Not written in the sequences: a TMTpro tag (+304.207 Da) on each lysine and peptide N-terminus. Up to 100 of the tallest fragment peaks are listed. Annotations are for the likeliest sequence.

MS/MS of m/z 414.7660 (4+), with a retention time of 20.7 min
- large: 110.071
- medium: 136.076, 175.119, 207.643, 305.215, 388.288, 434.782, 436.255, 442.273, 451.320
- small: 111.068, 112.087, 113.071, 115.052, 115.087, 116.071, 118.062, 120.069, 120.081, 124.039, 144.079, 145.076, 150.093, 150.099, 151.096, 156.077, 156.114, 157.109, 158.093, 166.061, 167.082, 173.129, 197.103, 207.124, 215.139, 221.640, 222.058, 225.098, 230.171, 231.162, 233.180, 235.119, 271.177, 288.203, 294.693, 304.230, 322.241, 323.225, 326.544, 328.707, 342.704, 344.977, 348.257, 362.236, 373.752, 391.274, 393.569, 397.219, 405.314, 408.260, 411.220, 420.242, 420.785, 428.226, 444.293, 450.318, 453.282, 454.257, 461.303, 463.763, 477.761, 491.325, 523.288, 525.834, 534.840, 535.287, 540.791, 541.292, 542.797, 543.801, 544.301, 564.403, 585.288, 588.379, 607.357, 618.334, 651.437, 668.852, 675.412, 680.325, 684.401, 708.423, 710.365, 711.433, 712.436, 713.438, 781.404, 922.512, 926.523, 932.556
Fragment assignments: y1 +R (175.119); y4 +PIG (442.273); y4^2+ (221.640); y6^2+ +TL (328.707); y8^2+ +VI (434.782); y9^2+ +I (491.325); b1 +D (420.242); b4 +AAL (675.412); y1-H2O (157.109); y1-NH3 (158.093); b3-H2O (544.301); imm(R-NH3) (112.087); tag ion (305.215)
Interpretation: DAALIVITLPIGR
Match confidence: toss-up
Precursor neutral mass: 1655.035 Da

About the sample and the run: Species: Homo sapiens. Experimental condition: strain: LNCaP; material: nuclear lysate. Enzymatic digestion was performed using trypsin. Spectra from Orbitrap Exploris 480, fragmentation method HCD.